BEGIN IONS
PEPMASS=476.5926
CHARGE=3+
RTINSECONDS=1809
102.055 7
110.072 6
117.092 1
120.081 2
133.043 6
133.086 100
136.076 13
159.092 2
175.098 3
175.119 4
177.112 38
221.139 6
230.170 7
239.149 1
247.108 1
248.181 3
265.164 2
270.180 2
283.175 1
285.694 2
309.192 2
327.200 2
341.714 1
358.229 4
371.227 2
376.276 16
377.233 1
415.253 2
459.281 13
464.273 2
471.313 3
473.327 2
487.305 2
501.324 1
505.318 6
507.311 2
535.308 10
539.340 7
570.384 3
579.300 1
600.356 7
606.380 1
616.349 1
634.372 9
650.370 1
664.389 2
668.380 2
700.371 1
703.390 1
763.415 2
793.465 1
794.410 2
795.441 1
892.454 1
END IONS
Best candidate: (tmt)-FSAVC(cam)EEK(tmt) (99%)
Formula: C57[13C]8H104N12[15N]2O19S
Explained intensity: 22%
Bonds covered: 7 of 7
Fragment ions: y1 = 376.276, b3 = 535.308, b4 = 634.372, whole tag = 230.170, Imm-E = 102.055, Imm-C(cam) = 133.043, y2 = 505.318, b5 = 794.410, a3 = 507.311, b2 = 464.273, Imm-F = 120.081, y2-H2O = 487.305, y3-H2O = 616.349, a4 = 606.380, b1 = 377.233

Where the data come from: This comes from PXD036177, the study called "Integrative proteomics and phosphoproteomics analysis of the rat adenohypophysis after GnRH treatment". The analysed material came from Rattus norvegicus. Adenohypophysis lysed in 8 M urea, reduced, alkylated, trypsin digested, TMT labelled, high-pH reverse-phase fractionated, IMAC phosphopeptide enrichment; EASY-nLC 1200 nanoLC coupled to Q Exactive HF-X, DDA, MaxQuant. Conditions of this sample: material: adenohypophysis; multiplexed conditions: negative control and GnRH (gonadorelin) treated. Proteolysis: trypsin. Fragmentation = HCD.